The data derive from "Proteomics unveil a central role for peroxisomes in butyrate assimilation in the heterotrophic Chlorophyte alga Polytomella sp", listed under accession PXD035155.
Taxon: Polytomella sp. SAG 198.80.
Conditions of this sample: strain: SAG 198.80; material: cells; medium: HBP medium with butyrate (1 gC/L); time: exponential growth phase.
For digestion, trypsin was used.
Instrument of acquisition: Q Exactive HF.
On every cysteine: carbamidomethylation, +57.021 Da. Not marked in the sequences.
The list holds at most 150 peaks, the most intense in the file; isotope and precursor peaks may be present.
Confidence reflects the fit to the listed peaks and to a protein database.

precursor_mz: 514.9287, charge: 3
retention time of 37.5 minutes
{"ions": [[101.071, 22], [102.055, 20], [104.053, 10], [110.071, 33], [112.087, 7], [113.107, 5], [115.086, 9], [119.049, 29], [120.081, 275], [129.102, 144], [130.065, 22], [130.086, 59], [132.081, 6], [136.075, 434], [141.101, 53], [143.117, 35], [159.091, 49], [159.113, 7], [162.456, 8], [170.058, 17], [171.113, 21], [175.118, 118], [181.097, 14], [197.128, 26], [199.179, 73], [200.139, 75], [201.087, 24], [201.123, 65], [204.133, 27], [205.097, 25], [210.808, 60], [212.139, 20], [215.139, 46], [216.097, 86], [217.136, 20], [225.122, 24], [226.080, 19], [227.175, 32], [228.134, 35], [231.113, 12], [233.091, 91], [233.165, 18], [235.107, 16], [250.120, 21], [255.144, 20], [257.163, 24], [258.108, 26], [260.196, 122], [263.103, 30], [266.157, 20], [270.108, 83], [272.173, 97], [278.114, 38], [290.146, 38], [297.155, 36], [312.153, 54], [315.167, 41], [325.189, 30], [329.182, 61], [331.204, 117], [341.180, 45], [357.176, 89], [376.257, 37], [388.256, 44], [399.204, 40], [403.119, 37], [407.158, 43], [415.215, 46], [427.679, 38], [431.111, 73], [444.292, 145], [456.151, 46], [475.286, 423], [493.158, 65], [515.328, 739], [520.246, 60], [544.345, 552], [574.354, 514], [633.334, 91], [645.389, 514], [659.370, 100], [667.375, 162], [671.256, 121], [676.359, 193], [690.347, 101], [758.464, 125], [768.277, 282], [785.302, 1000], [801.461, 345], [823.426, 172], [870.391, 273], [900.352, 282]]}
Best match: YNELENIAVSQLK with a sodium ion in place of a proton (+21.982 Da); the site is not settled (confidence 0.90)
Source protein: Uncharacterized protein (PPAR00522_LOCUS16029, A0A6U0XHU4)
Position in protein: 78-90
Neutral mass: 1541.764 Da
What each peak is: y2 at 260.20 | y3 at 388.26 | y4 at 475.29 | y5 at 574.35 | y6 at 645.39 | y7 at 758.46 | y11^2 at 633.33 | y12^2 at 690.35 | b2 at 278.11 | b3 at 407.16 | b4 at 520.25 | b5 at 671.26 | b6 at 785.30 | y1-18 at 129.10 | y1-17 at 130.09 | b6-17 at 768.28 | a2 at 250.12 | internal-AV-28 at 143.12 | internal-AV at 171.11 | internal-NI-28 at 200.14 | internal-SQ at 216.10 | internal-NI at 228.13 | internal-VSQ-18 at 297.16 | internal-VSQ at 315.17 | internal-SQL at 329.18 | internal-NEL at 357.18 | imm Q at 101.07 | imm E at 102.06 | imm Y at 136.08